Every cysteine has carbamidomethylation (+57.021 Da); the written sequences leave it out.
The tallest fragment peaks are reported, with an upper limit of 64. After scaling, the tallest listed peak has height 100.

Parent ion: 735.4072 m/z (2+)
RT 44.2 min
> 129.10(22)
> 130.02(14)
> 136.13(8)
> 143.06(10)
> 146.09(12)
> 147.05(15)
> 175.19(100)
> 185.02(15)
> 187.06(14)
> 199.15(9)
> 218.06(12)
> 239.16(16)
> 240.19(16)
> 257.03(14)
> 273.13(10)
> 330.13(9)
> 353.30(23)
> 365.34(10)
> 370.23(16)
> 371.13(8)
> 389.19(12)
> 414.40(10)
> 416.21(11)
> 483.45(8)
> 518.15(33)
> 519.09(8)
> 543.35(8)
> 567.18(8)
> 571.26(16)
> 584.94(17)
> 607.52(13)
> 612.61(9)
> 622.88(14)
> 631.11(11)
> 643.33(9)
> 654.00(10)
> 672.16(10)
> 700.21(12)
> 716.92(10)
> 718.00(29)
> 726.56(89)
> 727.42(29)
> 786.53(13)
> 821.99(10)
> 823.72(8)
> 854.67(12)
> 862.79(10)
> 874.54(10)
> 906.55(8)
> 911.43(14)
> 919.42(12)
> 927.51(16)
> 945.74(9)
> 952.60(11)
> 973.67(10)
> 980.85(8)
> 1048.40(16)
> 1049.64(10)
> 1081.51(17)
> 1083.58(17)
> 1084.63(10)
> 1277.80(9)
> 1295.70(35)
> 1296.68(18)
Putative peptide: QQLLALREEVDR, 99%
Molecular formula: C62H108N20O21
Precursor mass error: +0.0 ppm
Bond coverage: 7 of 11
Neutral mass: 1468.800 Da
Order not fixed by the main ion series: A5-R7, V10-D11
Peak assignments:
y1 175.19
precursor-H2O^2+ 726.56
b11 1295.70
y4 518.15
b3-NH3 353.30
b11 13C 1296.68
b9 1081.51
y9-NH3 1083.58
b2-H2O 239.16
b3 370.23
b2 257.03
y10^2+ 607.52
y3 389.19
b8 952.60
y2-NH3 273.13
y9-NH3 13C 1084.63
y4 13C 519.09
b4 483.45
b7 823.72

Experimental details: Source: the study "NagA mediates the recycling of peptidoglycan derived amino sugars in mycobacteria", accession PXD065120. The material is from Mycolicibacterium smegmatis. Experimental condition: material: whole cells; medium: Middlebrook 7H9; time: mid-exponential phase (OD600 0.8); genotype: nagA deletion mutant. Enzyme: trypsin. Acquisition was done on Orbitrap Fusion. Low-resolution MS/MS; allow 0.5 m/z on fragment masses.